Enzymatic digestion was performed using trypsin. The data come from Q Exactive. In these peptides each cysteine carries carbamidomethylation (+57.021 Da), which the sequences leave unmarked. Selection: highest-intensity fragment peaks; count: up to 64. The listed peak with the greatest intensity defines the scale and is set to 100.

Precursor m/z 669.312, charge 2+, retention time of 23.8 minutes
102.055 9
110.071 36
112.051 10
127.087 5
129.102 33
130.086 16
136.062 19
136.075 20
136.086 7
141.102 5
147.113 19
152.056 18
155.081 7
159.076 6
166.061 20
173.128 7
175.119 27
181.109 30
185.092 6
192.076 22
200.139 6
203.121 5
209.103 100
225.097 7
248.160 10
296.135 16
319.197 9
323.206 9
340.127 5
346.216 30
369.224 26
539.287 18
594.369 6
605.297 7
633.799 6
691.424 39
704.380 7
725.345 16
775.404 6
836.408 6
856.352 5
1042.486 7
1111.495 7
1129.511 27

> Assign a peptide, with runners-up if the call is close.
#1 AHSSMVGEGYATK [firm, 99%]

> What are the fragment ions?
b2 209.103 | imm(H) 110.071 | y1-H2O 129.102 | a2 181.109 | y11 1129.511 | imm(Y) 136.075 | y1 147.113 | y5 539.287 | y7 725.345 | y1-NH3 130.086 | b3 296.135 | y2 248.160 | y3 319.197 | imm(E) 102.055 | y10 1042.486 | HS internal 225.097 | b9 856.352

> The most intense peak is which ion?
Identity of m/z 209.103: b2 - the first 2 residues (AH), charge 1+.

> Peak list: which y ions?
y1, y2, y3, y5, y7, y10 and y11.

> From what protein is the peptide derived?
Phosphoglycerate kinase (PANT1444_LOCUS7628, A0A7S0HER1), residues 185 to 197.

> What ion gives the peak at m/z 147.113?
m/z 147.113 is labelled y1, which refers to the last residue (K), charge 1+.